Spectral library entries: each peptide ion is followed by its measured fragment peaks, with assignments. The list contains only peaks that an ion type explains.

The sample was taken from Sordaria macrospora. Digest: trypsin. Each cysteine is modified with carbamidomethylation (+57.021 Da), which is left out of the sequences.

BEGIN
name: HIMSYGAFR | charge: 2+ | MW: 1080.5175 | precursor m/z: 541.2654
831.38 = 100.0 [y7]
223.16 = 80.9 [a2]
110.07 = 57.5 [immonium H]
251.15 = 31.9 [b2]
944.46 = 29.0 [y8]
700.34 = 19.6 [y6]
86.10 = 14.8 [immonium L/I]
364.18 = 13.0 [b3-H2O]
175.12 = 12.0 [y1]
613.31 = 5.6 [y5]
120.08 = 4.5 [immonium F]
813.37 = 3.7 [y7-H2O]
136.08 = 3.6 [immonium Y]
305.16 = 3.0 [y2-NH3]
450.25 = 2.8 [y4]
END
Confidence: 99%

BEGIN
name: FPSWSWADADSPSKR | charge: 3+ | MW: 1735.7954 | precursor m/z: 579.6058
574.33 = 100.0 [y5]
487.30 = 73.6 [y4]
875.42 = 45.5 [y8]
946.46 = 41.0 [y9]
689.36 = 38.8 [y6]
159.09 = 36.9 [immonium W]
246.12 = 31.0 [internal-SW-CO]
274.12 = 30.7 [internal-SW]
760.40 = 28.3 [y7]
175.12 = 21.4 [y1]
217.13 = 21.0 [a2]
1219.57 = 17.7 [y11]
187.07 = 13.0 [internal-AD]
245.13 = 12.3 [b2]
185.09 = 12.2 [internal-PS]
390.24 = 9.2 [y3]
157.10 = 9.0 [internal-PS-CO]
1132.53 = 8.4 [y10]
977.40 = 5.7 [b8]
332.16 = 5.5 [b3]
END
Confidence: 99%

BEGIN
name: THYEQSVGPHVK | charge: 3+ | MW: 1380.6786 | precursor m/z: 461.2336
537.31 = 100.0 [y5]
728.30 = 43.9 [b6-H2O]
239.11 = 39.3 [b2]
746.31 = 32.5 [b6]
531.22 = 26.9 [b4]
402.18 = 24.1 [b3]
391.21 = 24.1 [internal-VGPH]
636.38 = 22.0 [y6]
480.29 = 21.9 [y4]
659.28 = 19.8 [b5]
723.41 = 18.8 [y7]
292.14 = 18.7 [internal-GPH]
383.24 = 17.9 [y3]
237.13 = 15.8 [internal-HV]
136.08 = 11.5 [immonium Y]
269.16 = 11.3 [y5++]
235.12 = 11.3 [internal-PH]
110.07 = 10.4 [immonium H]
729.28 = 10.3 [b6-NH3]
246.18 = 9.5 [y2]
101.07 = 7.6 [immonium Q]
265.12 = 6.7 [internal-YE-CO]
147.11 = 6.7 [y1]
129.10 = 5.8 [y1-H2O]
130.09 = 5.4 [y1-NH3]
209.14 = 4.9 [internal-HV-CO]
293.11 = 4.8 [internal-YE]
330.14 = 4.8 [b5++]
641.26 = 4.6 [b5-H2O]
END
Confidence: 99%

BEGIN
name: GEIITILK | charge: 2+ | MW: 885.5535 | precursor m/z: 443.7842
86.10 = 100.0 [immonium L/I]
159.08 = 48.4 [a2]
187.07 = 41.6 [b2]
587.41 = 41.1 [y5]
474.33 = 41.0 [y4]
700.50 = 26.7 [y6]
260.20 = 25.8 [y2]
310.21 = 21.2 [internal-IIT-H2O]
199.18 = 17.0 [internal-II-CO]
328.22 = 15.8 [internal-IIT]
215.14 = 14.2 [internal-IT]
147.11 = 12.9 [y1]
300.15 = 9.8 [b3]
441.31 = 8.8 [internal-IITI]
373.28 = 8.8 [y3]
227.18 = 7.9 [internal-II]
102.06 = 7.7 [immonium E]
129.10 = 7.3 [y1-H2O]
197.13 = 5.3 [internal-IT-H2O]
187.14 = 4.6 [internal-IT-CO]
84.08 = 4.4 [immonium K-NH3]
84.04 = 3.9 [immonium E-H2O]
242.19 = 3.7 [y2-H2O]
130.09 = 3.6 [y1-NH3]
272.16 = 3.4 [a3]
569.40 = 2.7 [y5-H2O]
END
Confidence: 99%